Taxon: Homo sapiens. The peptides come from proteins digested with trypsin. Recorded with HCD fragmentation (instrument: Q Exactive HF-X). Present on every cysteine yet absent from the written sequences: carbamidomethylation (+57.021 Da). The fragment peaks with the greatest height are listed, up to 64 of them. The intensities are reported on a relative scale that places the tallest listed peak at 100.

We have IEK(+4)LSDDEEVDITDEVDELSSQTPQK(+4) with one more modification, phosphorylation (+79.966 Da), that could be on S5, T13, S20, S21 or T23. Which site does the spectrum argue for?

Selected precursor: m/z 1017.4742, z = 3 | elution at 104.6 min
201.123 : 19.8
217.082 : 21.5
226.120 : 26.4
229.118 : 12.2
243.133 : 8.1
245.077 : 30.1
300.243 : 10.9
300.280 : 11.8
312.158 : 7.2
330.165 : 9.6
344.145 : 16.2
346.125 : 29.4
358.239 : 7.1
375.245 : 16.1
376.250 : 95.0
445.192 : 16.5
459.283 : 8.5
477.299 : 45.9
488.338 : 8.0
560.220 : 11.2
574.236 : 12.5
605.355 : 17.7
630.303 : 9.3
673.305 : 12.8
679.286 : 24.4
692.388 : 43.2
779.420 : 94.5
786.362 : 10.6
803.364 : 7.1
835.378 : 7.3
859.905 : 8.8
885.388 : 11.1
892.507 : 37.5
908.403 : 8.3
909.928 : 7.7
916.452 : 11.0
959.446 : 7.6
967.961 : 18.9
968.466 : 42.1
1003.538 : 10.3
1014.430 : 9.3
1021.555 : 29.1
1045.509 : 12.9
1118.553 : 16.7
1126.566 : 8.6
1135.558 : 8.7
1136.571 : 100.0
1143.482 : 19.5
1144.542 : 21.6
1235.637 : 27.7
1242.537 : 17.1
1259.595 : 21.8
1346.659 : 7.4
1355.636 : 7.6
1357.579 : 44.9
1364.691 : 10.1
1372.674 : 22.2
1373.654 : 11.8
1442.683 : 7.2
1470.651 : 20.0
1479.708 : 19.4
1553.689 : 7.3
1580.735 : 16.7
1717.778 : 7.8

The observation of b11(2+) at 679.286, b11 at 1357.579 and b12 at 1470.651 is consistent with S5 and inconsistent with T13. Checked against y7 at 779.420, y10 at 1136.571 and b11 at 1357.579: S5 fits, no fit for S20. It is S5, and not S21, that fits y7 at 779.420, y10 at 1136.571 and b11 at 1357.579. S5 is the modified position, so the peptide reads IEK(+4)LS(ph)DDEEVDITDEVDELSSQTPQK(+4).

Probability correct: 0.99
Peak assignments:
internal LS	201.123
internal TD	217.082
internal PQ	226.120
internal EV	229.118
b2	243.133
internal DE	245.077
internal DIT-H2O	312.158
internal DIT	330.165
internal EVD	344.145
internal TDE	346.125
y3-H2O	358.239
y3	376.250
internal DITD	445.192
y4-H2O	459.283
y4	477.299
b4	488.338
y5	605.355
b11-H3PO4(2+)	630.303
b11(2+)	679.286
y6	692.388
y7	779.420
b13(2+)	786.362
b7	885.388
y8	892.507
b15(2+)	908.403
b8-H3PO4	916.452
y9-H2O	1003.538
b8	1014.430
y9	1021.555
b9-H3PO4	1045.509
y10-H2O	1118.553
y10	1136.571
b9	1143.482
y11	1235.637
b10	1242.537
b11-H3PO4	1259.595
y12-H2O	1346.659
y24-H3PO4(2+)	1355.636
b11	1357.579
y12	1364.691
b12-H3PO4	1372.674
b12	1470.651
y13	1479.708
b13-H2O	1553.689
y14	1580.735
b15-H3PO4	1717.778